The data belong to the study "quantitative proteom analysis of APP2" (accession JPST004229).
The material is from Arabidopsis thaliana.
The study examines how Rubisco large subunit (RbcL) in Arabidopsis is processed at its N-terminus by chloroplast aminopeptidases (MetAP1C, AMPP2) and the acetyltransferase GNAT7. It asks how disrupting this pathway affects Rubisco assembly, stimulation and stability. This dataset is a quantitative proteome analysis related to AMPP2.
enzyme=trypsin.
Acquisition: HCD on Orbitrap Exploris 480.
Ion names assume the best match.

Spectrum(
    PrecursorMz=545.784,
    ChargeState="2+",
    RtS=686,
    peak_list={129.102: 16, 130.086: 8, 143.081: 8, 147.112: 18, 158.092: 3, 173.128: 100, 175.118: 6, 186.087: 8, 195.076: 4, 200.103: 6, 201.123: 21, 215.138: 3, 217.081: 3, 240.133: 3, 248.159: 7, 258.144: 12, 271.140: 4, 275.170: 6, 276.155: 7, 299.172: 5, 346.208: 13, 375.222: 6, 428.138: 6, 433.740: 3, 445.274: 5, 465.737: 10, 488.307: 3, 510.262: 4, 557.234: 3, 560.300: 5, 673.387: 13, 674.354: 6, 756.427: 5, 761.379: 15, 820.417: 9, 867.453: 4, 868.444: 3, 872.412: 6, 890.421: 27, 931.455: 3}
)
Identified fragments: y1-H2O 129.102, y1-NH3 130.086, b2 143.081, y1 147.112, y2-H2O 258.144, b3 271.140, y2 276.155, GQI internal 299.172, y3 375.222, y8-H2O 2+ 465.737, y4 488.307, y9 2+ 510.262, y6 673.387, y7-CH4SO 756.427, y7 820.417, y8-NH3 931.455
Best hit: AAQM(+15.99)GQIVEK - high
Chemical formula: C45H79N13O16S | Calculated mass: 1089.5488 Da | Share of listed intensity explained: 33% | Backbone bonds with an ion: 8 of 9 | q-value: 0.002 | Stretches of unproven order: G5-Q6